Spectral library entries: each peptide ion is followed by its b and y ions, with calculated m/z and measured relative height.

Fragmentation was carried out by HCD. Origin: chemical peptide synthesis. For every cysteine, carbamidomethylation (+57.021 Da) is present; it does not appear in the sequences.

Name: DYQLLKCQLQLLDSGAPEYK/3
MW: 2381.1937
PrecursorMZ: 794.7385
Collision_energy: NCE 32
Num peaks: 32
147.113 7 y1
279.098 16 b2
310.176 34 y2
407.156 42 b3
439.219 3 y3
461.229 2 b7²⁺
520.240 29 b4
525.258 17 b8²⁺
536.271 100 y4
581.800 11 b9²⁺
607.309 10 y5
633.324 22 b5
645.829 9 b10²⁺
664.330 22 y6
702.371 8 b11²⁺
751.362 43 y7
761.419 5 b6
866.389 74 y8
875.446 9 y15²⁺
921.450 9 b7
923.972 3 b16²⁺
931.988 3 y16²⁺
979.473 54 y9
988.530 3 y17²⁺
1049.508 24 b8
1052.559 2 y18²⁺
1092.557 30 y10
1162.593 15 b9
1220.616 7 y11
1290.651 7 b10
1333.700 3 y12
1621.789 2 y14

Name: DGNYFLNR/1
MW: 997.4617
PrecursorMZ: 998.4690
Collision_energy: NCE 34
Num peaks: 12
173.056 2 b2
175.119 34 y1
287.099 35 b3
289.162 7 y2
402.246 6 y3
450.162 25 b4
549.314 6 y4
597.230 11 b5
710.314 4 b6
712.378 5 y5
826.421 1 y6
883.442 100 y7

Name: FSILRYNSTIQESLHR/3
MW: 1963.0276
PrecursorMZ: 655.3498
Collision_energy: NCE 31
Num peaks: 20
175.119 42 y1
235.108 23 b2
312.178 14 y2
385.201 15 y6²⁺
425.262 12 y3
441.743 11 y7²⁺
512.294 47 y4
541.785 10 b9²⁺
641.337 69 y5
752.387 40 y12²⁺
769.395 100 y6
770.394 34 b13²⁺
808.929 27 y13²⁺
865.471 45 y14²⁺
882.479 36 y7
894.483 18 b7
908.987 47 y15²⁺
981.515 12 b8
1082.563 40 b9
1195.647 22 b10

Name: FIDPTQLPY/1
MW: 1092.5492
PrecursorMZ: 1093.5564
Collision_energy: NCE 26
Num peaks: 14
182.081 1 y1
261.160 1 b2
279.134 10 y2
376.187 4 b3
392.218 5 y3
473.239 2 b4
520.277 2 y4
574.287 3 b5
621.324 1 y5
702.346 44 b6
718.377 15 y6
815.430 100 b7
833.404 2 y7
912.483 2 b8